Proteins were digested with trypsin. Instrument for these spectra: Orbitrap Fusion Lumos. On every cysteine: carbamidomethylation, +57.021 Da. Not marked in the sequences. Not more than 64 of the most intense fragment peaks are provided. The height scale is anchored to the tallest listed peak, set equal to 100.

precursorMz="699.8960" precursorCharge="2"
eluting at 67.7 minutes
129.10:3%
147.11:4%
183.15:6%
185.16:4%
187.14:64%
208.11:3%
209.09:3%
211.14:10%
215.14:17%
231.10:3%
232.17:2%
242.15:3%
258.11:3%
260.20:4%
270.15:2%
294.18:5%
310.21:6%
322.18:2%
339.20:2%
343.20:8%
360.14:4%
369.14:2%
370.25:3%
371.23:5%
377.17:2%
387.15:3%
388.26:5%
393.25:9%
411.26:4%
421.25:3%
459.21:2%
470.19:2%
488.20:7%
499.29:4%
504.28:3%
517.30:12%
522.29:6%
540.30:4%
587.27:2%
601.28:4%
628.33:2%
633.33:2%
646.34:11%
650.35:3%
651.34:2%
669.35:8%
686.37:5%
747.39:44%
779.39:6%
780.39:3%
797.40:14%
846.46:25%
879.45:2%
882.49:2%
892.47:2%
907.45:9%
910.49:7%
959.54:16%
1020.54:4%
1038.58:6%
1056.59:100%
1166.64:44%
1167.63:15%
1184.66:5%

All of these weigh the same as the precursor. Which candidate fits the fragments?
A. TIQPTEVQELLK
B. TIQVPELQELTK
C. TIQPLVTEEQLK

C
The b and y ion matches total 7 for A, 5 for B and 13 for C.

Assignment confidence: 0.99
Fragment annotation: 147.11 = y1, 260.20 = y2, 388.26 = y3, 517.30 = y4, 646.34 = y5, 747.39 = y6, 846.46 = y7, 959.54 = y8, 1056.59 = y9, 1184.66 = y10, 215.14 = b2, 343.20 = b3, 882.49 = b8, 129.10 = y1-H2O, 370.25 = y3-H2O, 371.23 = y3-NH3, 499.29 = y4-H2O, 628.33 = y5-H2O, 1038.58 = y9-H2O, 1166.64 = y10-H2O, 1167.63 = y10-NH3, 187.14 = a2, 183.15 = int. PL-CO, 211.14 = int. PL, 231.10 = int. TE, 242.15 = int. IQ, 258.11 = int. EQ, 310.21 = int. PLV, 339.20 = int. IQP, 360.14 = int. TEE, 369.14 = int. EEQ-H2O, 387.15 = int. EEQ, 411.26 = int. PLVT, 459.21 = int. VTEE, 488.20 = int. TEEQ, 540.30 = int. PLVTE, 669.35 = int. PLVTEE